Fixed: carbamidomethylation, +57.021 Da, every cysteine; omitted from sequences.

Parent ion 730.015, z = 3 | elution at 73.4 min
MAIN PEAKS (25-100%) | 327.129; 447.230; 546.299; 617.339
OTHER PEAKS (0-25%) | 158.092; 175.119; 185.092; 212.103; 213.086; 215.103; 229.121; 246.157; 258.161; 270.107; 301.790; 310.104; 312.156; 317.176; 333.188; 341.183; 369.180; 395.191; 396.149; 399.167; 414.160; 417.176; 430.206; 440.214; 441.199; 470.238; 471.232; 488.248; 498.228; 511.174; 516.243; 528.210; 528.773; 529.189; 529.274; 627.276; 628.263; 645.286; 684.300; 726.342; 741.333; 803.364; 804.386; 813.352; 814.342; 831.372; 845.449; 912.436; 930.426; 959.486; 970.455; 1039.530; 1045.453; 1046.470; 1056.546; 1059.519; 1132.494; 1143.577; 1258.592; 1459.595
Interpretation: FGPDVEWVDSPNDLAVNSAR
Certainty: 99%
Chemical formula: C96H142N26O33
Theoretical neutral mass: 2187.0233 Da
Backbone bonds with an ion: 15 of 19
Source protein: L-2-hydroxyglutarate dehydrogenase, mitochondrial (SMACR_03784, A0A8S8ZFF2)
Residues: 330-349
Residues the ladder does not order: F1-D4, D13-L14
Peak annotations: [(617.34, "y6"), (546.30, "y5"), (447.23, "y4"), (327.13, "PND internal"), (845.45, "y8"), (959.49, "y9"), (1056.55, "y10"), (831.37, "b7"), (645.29, "b6"), (930.43, "b8"), (212.10, "PN internal"), (414.16, "DSPN internal"), (1258.59, "y12"), (333.19, "y3"), (175.12, "y1"), (213.09, "PD internal"), (417.18, "b4"), (516.24, "b5"), (488.25, "a5"), (270.11, "GPD internal"), (498.23, "b5-H2O"), (440.21, "PNDL internal"), (529.27, "y5-NH3"), (627.28, "b6-H2O"), (1143.58, "y11"), (813.35, "b7-H2O"), (441.20, "PDVE internal"), (1132.49, "b10"), (430.21, "y4-NH3"), (1045.45, "b9"), (528.77, "y10++"), (215.10, "DV internal"), (912.44, "b8-H2O"), (312.16, "PDV internal"), (185.09, "SP internal"), (726.34, "PDVEWV internal"), (158.09, "y1-NH3"), (1039.53, "y10-NH3"), (246.16, "y2"), (399.17, "b4-H2O")]

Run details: The specimen is from Sordaria macrospora. Experimental condition: strain: R19027 (wild type); genotype: wild type; genome: PRJNA391581; material: mycelium; time: 7 days; medium: BMM liquid medium; method: trypsin digestion, pH 8. The digestion used trypsin.